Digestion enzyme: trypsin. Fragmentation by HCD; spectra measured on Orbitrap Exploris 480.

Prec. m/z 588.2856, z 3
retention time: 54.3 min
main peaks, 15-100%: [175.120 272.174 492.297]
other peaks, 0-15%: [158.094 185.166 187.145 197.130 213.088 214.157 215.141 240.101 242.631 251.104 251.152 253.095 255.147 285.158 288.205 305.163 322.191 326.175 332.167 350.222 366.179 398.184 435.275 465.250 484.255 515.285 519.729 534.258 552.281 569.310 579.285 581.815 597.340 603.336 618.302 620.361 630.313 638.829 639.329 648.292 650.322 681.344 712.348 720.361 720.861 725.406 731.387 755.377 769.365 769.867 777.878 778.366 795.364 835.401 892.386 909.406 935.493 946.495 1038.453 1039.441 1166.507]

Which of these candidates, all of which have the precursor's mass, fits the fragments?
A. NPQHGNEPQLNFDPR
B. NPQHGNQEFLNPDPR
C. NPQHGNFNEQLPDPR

C, that is, NPQHGNFNEQLPDPR. Matched b and y ions by option: 5 for A, 6 for B and 14 for C.

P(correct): 99%
Ions assigned:
| m/z | ion |
|---|---|
| 175.120 | y1 |
| 272.174 | y2 |
| 484.255 | y4 |
| 242.631 | y4²⁺ |
| 597.340 | y5 |
| 725.406 | y6 |
| 712.348 | y12²⁺ |
| 648.292 | b6 |
| 795.364 | b7 |
| 398.184 | b7²⁺ |
| 909.406 | b8 |
| 1038.453 | b9 |
| 519.729 | b9²⁺ |
| 1166.507 | b10 |
| 158.094 | y1-NH3 |
| 255.147 | y2-NH3 |
| 892.386 | b8-NH3 |
| 213.088 | internal PD |
| 326.175 | internal LPD |